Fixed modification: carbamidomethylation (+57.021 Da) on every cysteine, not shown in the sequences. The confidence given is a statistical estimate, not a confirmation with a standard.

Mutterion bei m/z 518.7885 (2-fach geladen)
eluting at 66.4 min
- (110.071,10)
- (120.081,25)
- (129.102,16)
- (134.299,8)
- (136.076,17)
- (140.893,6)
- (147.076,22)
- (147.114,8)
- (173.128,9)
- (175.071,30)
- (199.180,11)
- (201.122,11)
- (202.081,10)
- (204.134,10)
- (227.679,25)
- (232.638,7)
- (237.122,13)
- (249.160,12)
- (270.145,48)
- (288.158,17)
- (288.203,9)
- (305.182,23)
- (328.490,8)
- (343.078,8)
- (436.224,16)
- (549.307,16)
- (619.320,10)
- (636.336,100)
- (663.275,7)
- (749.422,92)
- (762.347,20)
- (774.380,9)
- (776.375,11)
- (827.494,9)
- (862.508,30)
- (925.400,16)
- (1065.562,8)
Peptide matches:
1) SSLLSLMTGK [almost certain]
Mods: none; Mass error: -0.9 ppm; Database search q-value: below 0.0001; Source protein: Rab11 family-interacting protein 1 (RAB11FIP1, Q6WKZ4); Protein positions: 434-443; Organism: Homo sapiens; Measured neutral mass: 1035.562 Da; Order not fixed by the main ion series: none
Labelled peaks:
  129.10 y1-H2O
  147.08 a2
  147.11 y1
  173.13 int SL-CO
  175.07 b2
  201.12 int SL
  204.13 y2
  270.15 b3-H2O
  288.16 b3
  305.18 y3
  436.22 y4
  549.31 y5
  636.34 y6
  749.42 y7
  862.51 y8

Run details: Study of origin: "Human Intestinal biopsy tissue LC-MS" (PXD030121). Sample organism: Homo sapiens. Experimental condition: material: colon biopsy tissue; clinical group: severe ulcerative colitis; treatment: none (no infliximab history). Cleavage enzyme: trypsin. Precursors were fragmented using HCD; instrument: Orbitrap Exploris 480.